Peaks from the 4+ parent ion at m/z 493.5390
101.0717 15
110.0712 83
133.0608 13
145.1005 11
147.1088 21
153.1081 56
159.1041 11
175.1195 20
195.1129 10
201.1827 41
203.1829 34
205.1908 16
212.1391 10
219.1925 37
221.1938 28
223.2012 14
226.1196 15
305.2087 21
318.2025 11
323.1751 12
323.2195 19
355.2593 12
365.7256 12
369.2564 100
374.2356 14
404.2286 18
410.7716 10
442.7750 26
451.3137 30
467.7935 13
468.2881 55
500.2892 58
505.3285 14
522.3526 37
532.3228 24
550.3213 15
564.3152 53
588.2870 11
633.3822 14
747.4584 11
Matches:
1. [iTRAQ8plex]-K[iTRAQ8plex]M[Oxidation]DQPPQAK[iTRAQ8plex] | 0.99
Mods: an iTRAQ 8-plex tag on the N-terminus, an iTRAQ 8-plex tag on K1, oxidation on M2 and an iTRAQ 8-plex tag on K9
Chemical formula: C65[13C]21H147N22[15N]3O24S
Calculated mass: 1970.1387 Da
Matched intensity: 38%
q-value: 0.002
Residues whose order the peaks leave open: P6-Q7
Assignments:
101.0717 15 none
110.0712 83 none
133.0608 13 none
145.1005 11 none
147.1088 21 none
153.1081 56 none
159.1041 11 none
175.1195 20 none
195.1129 10 none
201.1827 41 none
203.1829 34 none
205.1908 16 none
212.1391 10 none
219.1925 37 none
221.1938 28 none
223.2012 14 none
226.1196 15 none
305.2087 21 tag ion
318.2025 11 none
323.1751 12 none
323.2195 19 none
355.2593 12 none
365.7256 12 y4-NH3^2
369.2564 100 b1^2
374.2356 14 y4^2
404.2286 18 none
410.7716 10 none
442.7750 26 b2^2
451.3137 30 y1
467.7935 13 none
468.2881 55 none
500.2892 58 b3^2
505.3285 14 y2-NH3
522.3526 37 y2
532.3228 24 none
550.3213 15 none
564.3152 53 b4^2
588.2870 11 none
633.3822 14 y3-NH3
747.4584 11 y4

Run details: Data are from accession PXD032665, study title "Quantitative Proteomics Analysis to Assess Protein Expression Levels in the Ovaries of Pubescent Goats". Organism of origin: Capra hircus. Sample details: strain: Anhui white goat; material: ovary; itraq mix: prepubertal and pubertal ovaries. The digesting enzyme was trypsin. Instrument: Q Exactive HF.